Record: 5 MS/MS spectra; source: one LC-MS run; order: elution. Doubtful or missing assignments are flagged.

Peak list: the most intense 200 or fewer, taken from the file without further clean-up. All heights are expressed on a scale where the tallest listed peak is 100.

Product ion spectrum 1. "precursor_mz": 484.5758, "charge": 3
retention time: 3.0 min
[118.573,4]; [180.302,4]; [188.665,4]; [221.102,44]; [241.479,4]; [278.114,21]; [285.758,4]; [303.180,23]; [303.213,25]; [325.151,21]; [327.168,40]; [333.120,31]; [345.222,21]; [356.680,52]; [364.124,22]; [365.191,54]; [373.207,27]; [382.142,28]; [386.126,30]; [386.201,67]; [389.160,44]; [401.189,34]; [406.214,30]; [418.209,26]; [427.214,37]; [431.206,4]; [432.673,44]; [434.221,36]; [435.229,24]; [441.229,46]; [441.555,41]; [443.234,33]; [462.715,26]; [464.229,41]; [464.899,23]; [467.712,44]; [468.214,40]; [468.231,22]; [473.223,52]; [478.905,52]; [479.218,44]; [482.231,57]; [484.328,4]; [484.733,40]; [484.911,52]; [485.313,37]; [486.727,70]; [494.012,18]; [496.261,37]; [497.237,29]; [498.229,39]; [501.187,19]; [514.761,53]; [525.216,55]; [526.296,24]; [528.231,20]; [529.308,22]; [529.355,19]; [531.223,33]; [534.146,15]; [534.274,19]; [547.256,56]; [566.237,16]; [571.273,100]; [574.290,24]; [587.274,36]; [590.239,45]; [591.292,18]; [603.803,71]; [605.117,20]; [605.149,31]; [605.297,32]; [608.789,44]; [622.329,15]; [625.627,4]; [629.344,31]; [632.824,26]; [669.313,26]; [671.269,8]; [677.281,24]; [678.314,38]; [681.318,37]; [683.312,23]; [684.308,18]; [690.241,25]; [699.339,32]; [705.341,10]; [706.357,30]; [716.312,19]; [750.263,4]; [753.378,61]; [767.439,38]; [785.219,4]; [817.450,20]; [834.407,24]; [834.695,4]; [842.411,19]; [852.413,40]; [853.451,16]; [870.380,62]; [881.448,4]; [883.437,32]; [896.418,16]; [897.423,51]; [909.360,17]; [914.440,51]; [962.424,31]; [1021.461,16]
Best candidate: RMHLTNQHMQR - 25%
Interpreted peaks: [(303.180, "y2"), (434.221, "y3"), (441.229, "b7^2"), (478.905, "precursor-NH3^3"), (571.273, "y4"), (699.339, "y5"), (753.378, "b6"), (853.451, "a7"), (881.448, "b7"), (896.418, "y7-H2O"), (914.440, "y7")]

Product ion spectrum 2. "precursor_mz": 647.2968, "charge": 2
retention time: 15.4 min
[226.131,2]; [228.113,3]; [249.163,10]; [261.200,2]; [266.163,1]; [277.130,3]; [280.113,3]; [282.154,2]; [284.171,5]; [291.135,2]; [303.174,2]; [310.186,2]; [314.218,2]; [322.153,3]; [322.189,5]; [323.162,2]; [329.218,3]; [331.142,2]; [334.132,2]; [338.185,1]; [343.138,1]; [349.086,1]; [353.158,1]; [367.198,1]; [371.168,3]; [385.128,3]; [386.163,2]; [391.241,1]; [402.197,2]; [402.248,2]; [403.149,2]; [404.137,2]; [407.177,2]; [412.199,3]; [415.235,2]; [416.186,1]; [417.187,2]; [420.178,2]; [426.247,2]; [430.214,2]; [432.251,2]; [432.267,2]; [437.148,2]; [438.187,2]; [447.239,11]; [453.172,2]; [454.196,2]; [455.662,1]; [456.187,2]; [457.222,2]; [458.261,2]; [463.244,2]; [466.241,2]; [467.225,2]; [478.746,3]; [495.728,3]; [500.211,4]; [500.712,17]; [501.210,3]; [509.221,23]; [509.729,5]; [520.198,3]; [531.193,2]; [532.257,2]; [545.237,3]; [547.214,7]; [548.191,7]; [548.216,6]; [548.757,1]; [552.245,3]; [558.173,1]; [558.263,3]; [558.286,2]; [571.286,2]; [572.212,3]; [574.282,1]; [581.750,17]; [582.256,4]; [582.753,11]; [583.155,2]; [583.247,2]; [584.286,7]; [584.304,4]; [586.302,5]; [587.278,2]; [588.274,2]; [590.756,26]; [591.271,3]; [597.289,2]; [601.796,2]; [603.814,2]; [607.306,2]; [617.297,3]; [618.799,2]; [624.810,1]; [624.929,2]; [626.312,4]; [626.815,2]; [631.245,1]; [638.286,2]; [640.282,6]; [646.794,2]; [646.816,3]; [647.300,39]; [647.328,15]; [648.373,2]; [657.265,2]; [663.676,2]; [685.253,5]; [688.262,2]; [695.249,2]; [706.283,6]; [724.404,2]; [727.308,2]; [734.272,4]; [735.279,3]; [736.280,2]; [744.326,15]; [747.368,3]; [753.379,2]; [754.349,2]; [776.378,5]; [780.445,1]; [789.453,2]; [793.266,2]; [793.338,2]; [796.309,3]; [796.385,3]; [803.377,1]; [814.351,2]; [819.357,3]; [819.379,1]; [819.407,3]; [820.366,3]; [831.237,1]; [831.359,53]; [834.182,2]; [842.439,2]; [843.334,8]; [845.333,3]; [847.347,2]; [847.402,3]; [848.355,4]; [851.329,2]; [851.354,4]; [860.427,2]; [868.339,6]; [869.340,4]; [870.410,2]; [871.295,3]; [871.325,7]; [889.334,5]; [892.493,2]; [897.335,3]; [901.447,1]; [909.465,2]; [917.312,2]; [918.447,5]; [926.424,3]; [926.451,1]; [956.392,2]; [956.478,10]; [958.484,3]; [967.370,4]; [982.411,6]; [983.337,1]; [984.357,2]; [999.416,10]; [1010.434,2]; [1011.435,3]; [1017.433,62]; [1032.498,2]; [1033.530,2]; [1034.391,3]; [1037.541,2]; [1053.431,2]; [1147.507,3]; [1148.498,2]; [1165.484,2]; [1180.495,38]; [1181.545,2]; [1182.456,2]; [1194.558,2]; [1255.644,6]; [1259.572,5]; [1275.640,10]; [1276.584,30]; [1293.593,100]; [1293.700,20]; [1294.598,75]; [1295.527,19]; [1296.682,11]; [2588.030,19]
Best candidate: LYWSC(+57.02)HYHK - 99%
Interpreted peaks: [(249.163, "a2"), (266.163, "y2-H2O"), (284.171, "y2"), (385.128, "int SC(+57.02)H"), (407.177, "y6-H2O^2"), (416.186, "y6^2"), (430.214, "y3-NH3"), (438.187, "int HYH"), (447.239, "y3"), (500.211, "y7-H2O^2"), (500.712, "y7-NH3^2"), (501.210, "y7-NH3^2 13C"), (509.221, "y7^2"), (532.257, "b4-H2O"), (548.191, "int SC(+57.02)HY"), (581.750, "y8-H2O^2"), (582.256, "y8-H2O^2 13C"), (584.286, "y4"), (590.756, "y8^2"), (638.286, "precursor-H2O^2"), (647.300, "precursor^2"), (727.308, "y5-NH3"), (744.326, "y5"), (819.357, "a6"), (831.359, "y6"), (847.347, "b6"), (999.416, "y7-H2O"), (1010.434, "b7"), (1017.433, "y7"), (1180.495, "y8")]

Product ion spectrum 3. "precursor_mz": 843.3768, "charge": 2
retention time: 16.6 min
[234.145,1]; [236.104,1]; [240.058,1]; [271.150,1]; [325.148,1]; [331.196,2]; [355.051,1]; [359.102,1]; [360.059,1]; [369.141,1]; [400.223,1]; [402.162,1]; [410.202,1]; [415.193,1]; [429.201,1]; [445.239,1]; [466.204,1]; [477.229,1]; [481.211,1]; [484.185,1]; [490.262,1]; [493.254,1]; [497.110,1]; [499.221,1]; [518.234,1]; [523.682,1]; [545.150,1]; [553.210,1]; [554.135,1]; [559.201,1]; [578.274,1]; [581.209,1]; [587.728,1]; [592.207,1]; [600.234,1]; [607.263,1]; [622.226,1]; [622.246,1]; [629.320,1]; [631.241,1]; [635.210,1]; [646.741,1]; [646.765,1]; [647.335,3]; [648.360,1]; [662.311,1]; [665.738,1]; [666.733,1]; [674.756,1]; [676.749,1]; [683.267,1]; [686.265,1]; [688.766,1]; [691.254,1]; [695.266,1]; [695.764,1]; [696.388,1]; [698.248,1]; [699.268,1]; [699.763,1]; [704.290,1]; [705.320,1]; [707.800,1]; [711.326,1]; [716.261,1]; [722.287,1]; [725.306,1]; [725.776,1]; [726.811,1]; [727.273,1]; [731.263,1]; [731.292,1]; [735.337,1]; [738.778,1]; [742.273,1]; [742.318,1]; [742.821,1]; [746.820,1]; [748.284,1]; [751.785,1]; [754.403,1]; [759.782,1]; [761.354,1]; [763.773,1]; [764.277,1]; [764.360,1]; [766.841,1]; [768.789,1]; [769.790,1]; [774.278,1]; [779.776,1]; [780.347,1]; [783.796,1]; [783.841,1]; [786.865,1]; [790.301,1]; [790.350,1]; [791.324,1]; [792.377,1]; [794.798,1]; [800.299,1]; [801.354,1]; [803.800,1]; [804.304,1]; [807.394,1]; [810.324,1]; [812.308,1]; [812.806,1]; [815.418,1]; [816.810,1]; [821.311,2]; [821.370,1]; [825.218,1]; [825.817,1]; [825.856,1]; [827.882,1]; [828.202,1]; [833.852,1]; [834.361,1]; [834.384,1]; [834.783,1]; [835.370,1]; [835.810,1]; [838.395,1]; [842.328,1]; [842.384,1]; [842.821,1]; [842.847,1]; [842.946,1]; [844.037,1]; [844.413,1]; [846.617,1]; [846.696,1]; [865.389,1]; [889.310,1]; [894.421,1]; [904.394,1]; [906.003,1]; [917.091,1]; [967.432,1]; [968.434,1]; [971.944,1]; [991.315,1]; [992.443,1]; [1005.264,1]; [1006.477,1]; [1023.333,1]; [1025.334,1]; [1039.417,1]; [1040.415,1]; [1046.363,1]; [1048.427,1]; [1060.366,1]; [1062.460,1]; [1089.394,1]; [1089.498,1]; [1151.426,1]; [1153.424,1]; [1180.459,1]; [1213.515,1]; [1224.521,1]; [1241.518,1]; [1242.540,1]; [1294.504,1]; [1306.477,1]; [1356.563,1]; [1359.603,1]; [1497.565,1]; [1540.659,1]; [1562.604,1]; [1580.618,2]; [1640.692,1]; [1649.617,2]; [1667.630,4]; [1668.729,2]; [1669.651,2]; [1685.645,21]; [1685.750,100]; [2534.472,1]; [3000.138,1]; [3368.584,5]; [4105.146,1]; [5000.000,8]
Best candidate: REEYSVC(+57.02)DTTNPSK - 60%
Interpreted peaks: [(234.145, "y2"), (331.196, "y3"), (415.193, "b3"), (445.239, "y4"), (629.320, "y6-H2O"), (647.335, "y6"), (726.811, "b12^2"), (764.360, "b6"), (834.384, "precursor-H2O^2"), (904.394, "y8-H2O"), (1039.417, "b8"), (1213.515, "a10"), (1241.518, "b10"), (1685.750, "precursor")]

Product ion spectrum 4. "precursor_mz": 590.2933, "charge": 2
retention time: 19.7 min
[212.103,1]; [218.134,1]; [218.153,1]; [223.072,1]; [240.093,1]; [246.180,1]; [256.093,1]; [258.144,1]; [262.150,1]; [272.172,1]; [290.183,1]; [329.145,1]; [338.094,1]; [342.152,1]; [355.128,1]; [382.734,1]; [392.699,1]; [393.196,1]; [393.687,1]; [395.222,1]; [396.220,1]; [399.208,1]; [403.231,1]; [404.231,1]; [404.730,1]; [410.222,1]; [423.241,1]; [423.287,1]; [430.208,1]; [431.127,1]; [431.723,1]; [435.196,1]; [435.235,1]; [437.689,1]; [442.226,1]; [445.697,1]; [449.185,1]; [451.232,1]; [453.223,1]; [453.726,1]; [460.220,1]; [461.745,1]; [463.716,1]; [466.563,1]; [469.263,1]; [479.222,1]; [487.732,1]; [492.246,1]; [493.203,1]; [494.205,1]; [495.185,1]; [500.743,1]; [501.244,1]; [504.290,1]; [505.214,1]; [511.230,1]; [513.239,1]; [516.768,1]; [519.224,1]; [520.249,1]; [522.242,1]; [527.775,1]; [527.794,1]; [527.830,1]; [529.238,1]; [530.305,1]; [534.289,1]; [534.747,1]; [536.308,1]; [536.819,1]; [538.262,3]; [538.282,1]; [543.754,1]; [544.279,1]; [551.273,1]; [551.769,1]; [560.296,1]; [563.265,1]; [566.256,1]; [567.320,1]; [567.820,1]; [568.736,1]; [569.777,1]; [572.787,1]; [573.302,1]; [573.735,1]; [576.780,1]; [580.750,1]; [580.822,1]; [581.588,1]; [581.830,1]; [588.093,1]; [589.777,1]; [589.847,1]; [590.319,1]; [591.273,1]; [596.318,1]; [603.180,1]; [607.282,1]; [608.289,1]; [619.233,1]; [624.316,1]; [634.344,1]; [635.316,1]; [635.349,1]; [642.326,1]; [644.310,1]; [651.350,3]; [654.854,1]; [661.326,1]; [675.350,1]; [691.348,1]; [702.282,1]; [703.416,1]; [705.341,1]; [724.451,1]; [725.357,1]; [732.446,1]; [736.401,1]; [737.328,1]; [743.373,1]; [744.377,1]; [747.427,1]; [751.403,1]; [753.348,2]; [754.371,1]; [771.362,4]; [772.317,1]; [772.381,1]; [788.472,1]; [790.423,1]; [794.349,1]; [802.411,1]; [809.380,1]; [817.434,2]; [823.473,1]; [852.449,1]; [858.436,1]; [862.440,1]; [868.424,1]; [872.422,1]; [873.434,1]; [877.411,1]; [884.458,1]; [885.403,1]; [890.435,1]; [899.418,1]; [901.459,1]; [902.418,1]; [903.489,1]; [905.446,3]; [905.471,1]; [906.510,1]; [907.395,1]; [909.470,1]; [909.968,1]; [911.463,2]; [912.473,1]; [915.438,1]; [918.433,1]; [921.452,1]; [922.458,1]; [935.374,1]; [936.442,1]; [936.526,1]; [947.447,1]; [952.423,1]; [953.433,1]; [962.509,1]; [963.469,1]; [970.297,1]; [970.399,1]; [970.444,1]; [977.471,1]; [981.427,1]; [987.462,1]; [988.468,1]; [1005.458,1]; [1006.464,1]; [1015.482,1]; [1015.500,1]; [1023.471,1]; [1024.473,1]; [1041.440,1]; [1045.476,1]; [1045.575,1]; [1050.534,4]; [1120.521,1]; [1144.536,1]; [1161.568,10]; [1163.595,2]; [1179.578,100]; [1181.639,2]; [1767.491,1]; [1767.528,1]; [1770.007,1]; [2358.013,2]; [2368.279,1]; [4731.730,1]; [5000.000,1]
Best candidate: EQDRLEFSR - 90%
Interpreted peaks: [(262.150, "y2"), (355.128, "b3-H2O"), (395.222, "y6-H2O^2"), (404.231, "y6^2"), (453.223, "y7-NH3^2"), (453.726, "y7-NH3^2 13C"), (461.745, "y7^2"), (501.244, "a4"), (511.230, "b4-H2O"), (516.768, "y8-H2O^2"), (520.249, "y4-H2O"), (529.238, "b4"), (538.262, "y4"), (624.316, "b5-H2O"), (642.326, "b5"), (651.350, "y5"), (743.373, "a6"), (744.377, "a6 13C"), (753.348, "b6-H2O"), (771.362, "b6"), (790.423, "y6-NH3"), (890.435, "a7"), (905.446, "y7-NH3"), (918.433, "b7"), (977.471, "a8"), (987.462, "b8-H2O"), (988.468, "b8-H2O 13C"), (1005.458, "b8"), (1006.464, "b8 13C"), (1050.534, "y8"), (1179.578, "precursor")]

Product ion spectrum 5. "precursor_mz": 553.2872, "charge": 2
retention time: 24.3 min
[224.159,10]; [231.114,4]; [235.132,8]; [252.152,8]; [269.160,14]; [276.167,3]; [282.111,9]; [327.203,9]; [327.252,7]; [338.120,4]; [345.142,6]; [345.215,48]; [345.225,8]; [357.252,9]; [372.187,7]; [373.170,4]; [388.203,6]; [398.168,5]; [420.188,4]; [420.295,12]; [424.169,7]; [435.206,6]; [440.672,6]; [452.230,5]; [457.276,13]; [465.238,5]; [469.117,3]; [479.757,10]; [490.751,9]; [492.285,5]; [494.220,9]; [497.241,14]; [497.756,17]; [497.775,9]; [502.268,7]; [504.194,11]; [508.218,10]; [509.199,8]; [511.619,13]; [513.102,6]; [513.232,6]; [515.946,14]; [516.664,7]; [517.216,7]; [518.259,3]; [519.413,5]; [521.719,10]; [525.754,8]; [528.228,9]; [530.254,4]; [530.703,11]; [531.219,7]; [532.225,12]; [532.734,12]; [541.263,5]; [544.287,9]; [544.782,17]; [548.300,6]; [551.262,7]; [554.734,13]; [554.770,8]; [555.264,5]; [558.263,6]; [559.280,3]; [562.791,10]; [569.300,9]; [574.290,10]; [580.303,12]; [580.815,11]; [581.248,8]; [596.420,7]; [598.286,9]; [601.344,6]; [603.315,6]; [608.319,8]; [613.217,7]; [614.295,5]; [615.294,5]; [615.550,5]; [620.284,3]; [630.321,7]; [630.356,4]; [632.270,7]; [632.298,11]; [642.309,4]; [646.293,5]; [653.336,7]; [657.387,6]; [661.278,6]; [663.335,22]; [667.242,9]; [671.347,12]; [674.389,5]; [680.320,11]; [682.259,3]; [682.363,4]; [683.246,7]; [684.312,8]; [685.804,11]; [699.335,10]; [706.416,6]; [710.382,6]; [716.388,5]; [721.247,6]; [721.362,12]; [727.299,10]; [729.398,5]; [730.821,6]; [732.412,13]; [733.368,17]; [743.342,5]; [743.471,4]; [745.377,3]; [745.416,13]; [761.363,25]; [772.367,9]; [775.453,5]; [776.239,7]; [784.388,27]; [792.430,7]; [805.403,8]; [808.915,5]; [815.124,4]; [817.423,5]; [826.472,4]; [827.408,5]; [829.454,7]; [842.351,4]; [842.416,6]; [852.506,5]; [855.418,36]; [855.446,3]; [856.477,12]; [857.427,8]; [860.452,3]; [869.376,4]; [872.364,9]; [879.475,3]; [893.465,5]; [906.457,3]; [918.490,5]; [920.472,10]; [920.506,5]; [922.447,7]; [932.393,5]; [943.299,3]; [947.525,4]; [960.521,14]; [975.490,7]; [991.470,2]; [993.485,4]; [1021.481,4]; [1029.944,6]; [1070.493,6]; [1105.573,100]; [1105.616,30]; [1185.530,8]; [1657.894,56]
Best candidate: LHAEYFPTK - 35%
Interpreted peaks: [(327.203, "y3-H2O"), (345.215, "y3"), (492.285, "y4"), (544.287, "precursor-H2O^2"), (544.782, "precursor-NH3^2"), (614.295, "b5"), (733.368, "a6"), (743.342, "b6-H2O"), (761.363, "b6"), (784.388, "y6"), (855.418, "y7"), (1105.573, "precursor")]

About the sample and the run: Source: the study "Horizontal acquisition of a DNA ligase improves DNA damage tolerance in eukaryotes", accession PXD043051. Source organism: Adineta vaga. Sample details: material: whole animal soluble protein extract. The sample was digested using trypsin. MS used: timsTOF Pro.